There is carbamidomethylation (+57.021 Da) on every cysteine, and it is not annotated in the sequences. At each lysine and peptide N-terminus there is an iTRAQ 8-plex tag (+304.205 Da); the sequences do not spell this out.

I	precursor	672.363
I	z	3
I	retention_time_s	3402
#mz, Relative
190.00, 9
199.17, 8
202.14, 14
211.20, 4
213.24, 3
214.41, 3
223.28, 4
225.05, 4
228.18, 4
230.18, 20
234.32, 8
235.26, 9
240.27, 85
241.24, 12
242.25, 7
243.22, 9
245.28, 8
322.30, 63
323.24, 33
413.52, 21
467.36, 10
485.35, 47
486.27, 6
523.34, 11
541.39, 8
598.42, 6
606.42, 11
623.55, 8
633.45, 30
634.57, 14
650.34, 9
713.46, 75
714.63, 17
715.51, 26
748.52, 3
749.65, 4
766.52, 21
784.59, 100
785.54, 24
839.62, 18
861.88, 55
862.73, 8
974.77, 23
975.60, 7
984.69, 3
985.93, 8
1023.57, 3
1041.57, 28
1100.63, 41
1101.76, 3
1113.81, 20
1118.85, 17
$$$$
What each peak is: 243.22 is y3^2, 322.30 is y2, 467.36 is y3-18, 485.35 is y3, 486.27 is y3+i, 598.42 is y4, 633.45 is b3, 713.46 is y5, 714.63 is y5+i, 748.52 is b4, 784.59 is y6, 785.54 is y6+i, 974.77 is b6, 975.60 is b6+i, 984.69 is y8, 1023.57 is y9-18, 1041.57 is y9, 1118.85 is b8
Potential peptides: {"DNVDLLGSLADLYFR": "secure, 99%"}
Calculated mass: 2014.0678 Da | Explained intensity: 48% | Bond coverage: 10 of 14 | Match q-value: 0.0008 | Protein match: Anaphase promoting complex subunit 7 (Anapc7, D3ZIT4) | Location: 302-316

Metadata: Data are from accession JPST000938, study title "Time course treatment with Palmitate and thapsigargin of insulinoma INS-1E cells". Species sampled: Rattus rattus. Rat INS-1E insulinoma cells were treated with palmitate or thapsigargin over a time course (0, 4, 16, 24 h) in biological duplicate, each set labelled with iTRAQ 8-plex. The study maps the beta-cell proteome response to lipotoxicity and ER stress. Conditions of this sample: material: INS-1E insulinoma cells; strain: INS-1E. The protease used was trypsin. Mass spectrometer LTQ Orbitrap Velos, fragmentation CID. Low-resolution MS/MS; allow 0.5 m/z on fragment masses.